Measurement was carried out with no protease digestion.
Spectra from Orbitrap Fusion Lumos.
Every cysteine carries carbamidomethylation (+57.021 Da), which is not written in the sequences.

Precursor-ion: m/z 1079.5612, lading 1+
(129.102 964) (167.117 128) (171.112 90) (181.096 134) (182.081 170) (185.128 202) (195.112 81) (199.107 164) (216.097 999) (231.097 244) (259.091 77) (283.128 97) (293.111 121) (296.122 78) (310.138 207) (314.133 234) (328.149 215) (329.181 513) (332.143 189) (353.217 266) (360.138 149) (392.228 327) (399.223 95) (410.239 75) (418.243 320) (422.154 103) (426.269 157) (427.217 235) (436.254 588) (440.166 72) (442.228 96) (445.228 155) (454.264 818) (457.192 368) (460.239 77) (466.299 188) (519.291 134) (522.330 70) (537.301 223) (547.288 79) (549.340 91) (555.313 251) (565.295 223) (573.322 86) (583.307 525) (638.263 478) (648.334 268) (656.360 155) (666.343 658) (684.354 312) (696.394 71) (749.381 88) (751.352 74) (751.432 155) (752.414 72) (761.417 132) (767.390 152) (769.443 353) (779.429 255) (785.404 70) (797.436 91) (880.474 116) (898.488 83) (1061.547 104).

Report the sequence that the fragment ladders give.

The precursor has m/z 1079.5612 and charge 1+, which gives a neutral mass of 1078.554 Da.

Start at 1.007 (a proton) and follow the b series from the N-terminus:
b? 353.217: +352.210 = a gap of unknown composition
b? 454.264: +101.047 = T
b? 583.307: +129.043 = E
b? 684.354: +101.047 = T
b? 797.436: +113.082 = L/I
b? 898.488: +101.052 = T
From the final b ion to the whole peptide (MH+ minus water): 163.06 = Y

What the steps support is [gap 352.210]TETLTY; they leave the rest open. I and L are not distinguished.

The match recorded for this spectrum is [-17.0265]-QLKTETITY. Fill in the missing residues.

352.210 = [-17.0265]-QLK (calculated 352.211)
The peptide's calculated mass is 1078.555 Da.

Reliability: 99%
Fragment matches: y1 (182.081), y2 (283.128), b3 (353.217), b4 (454.264), b5 (583.307), b6 (684.354), b7 (797.436), b8 (898.488), b4-H2O (436.254), b5-H2O (565.295), b6-H2O (666.343), b7-H2O (779.429), b8-H2O (880.474), a4 (426.269), a5 (555.313), a6 (656.360), a7 (769.443), parent-H2O (1061.547), int. TET-H2O (314.133), int. TET (332.143), int. TETI (445.228), int. KTET (460.239)